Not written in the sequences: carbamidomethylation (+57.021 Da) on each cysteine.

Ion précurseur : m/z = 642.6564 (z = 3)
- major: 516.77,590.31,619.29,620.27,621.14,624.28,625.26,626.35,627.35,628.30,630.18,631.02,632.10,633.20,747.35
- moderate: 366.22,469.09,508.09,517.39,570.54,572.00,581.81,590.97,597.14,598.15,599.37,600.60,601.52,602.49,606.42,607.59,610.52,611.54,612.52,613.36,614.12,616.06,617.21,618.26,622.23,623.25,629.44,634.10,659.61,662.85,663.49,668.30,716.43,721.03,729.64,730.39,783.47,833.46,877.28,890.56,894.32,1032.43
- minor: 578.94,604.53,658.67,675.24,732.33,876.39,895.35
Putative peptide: YNGQQGVFPGNYVQLNK
How sure: 0.90
Mods: none
Formula: C87H128N24O26
Theoretical neutral mass: 1924.9432 Da
Cleavages seen: 7 of 16
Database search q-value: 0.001
From protein: Reduced viability upon starvation protein 167 (RVS167, P39743)
Protein positions: 465-481
Taxon: Saccharomyces cerevisiae
Observed mass: 1924.947 Da
Order taken from the database: Y1-Q4, G6-V7, P9-Y12, V13-L15
Fragment assignments:
y9++ 516.77
y10++ 590.31
b6-H2O+ 630.18
b12++ 663.49
y12++ 668.30
y13++ 732.33
b7+ 747.35
b15++ 833.46
b8-H2O+ 876.39
b16++ 890.56
b8+ 894.32
b8+ isotope 895.35
y9+ 1032.43

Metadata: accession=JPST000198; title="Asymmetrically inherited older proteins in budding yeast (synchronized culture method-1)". Sample species: Saccharomyces cerevisiae. Sample conditions: material: daughter cells; treatment: alpha-factor synchronization; time: one cell cycle after G1 release; fraction: fraction 21. The protease here was trypsin. MS/MS acquired on LTQ Orbitrap. Expect fragment mass errors of up to 0.5 m/z.